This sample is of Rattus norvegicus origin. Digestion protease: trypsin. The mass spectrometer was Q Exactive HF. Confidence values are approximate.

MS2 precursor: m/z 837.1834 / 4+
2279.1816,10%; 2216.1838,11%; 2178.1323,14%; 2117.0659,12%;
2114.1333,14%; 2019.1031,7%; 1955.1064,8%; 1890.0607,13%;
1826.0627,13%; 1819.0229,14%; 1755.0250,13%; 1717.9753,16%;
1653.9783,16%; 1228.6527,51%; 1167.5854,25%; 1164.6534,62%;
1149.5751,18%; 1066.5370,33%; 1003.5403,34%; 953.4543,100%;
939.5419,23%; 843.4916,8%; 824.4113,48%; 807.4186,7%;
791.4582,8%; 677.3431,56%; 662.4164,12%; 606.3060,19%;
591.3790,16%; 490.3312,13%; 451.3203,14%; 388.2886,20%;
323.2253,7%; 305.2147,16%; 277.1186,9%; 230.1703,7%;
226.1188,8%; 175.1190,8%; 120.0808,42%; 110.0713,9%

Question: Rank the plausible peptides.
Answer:
1) (tmtpro)-EGDAFELTC(cam)EATGK(tmtpro)PQPVM(ox)VTWVR, probability 0.99

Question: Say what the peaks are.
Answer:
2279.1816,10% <n/a>; 2216.1838,11% <y17-CH4SO>; 2178.1323,14% <n/a>; 2117.0659,12% <n/a>;
2114.1333,14% <n/a>; 2019.1031,7% <y15>; 1955.1064,8% <y15-CH4SO>; 1890.0607,13% <y14>;
1826.0627,13% <y14-CH4SO>; 1819.0229,14% <y13>; 1755.0250,13% <y13-CH4SO>; 1717.9753,16% <y12>;
1653.9783,16% <y12-CH4SO>; 1228.6527,51% <y10>; 1167.5854,25% <b8>; 1164.6534,62% <y10-CH4SO>;
1149.5751,18% <b8-H2O>; 1066.5370,33% <b7>; 1003.5403,34% <y8>; 953.4543,100% <b6>;
939.5419,23% <y8-CH4SO>; 843.4916,8% <n/a>; 824.4113,48% <b5>; 807.4186,7% <y6>;
791.4582,8% <n/a>; 677.3431,56% <b4>; 662.4164,12% <int. ATGK(tmtpro)>; 606.3060,19% <b3>;
591.3790,16% <int. TGK(tmtpro)>; 490.3312,13% <int. GK(tmtpro)>; 451.3203,14% <n/a>; 388.2886,20% <n/a>;
323.2253,7% <n/a>; 305.2147,16% <tag ion>; 277.1186,9% <int. FE>; 230.1703,7% <n/a>;
226.1188,8% <int. PQ>; 175.1190,8% <y1>; 120.0808,42% <Imm-F>; 110.0713,9% <n/a>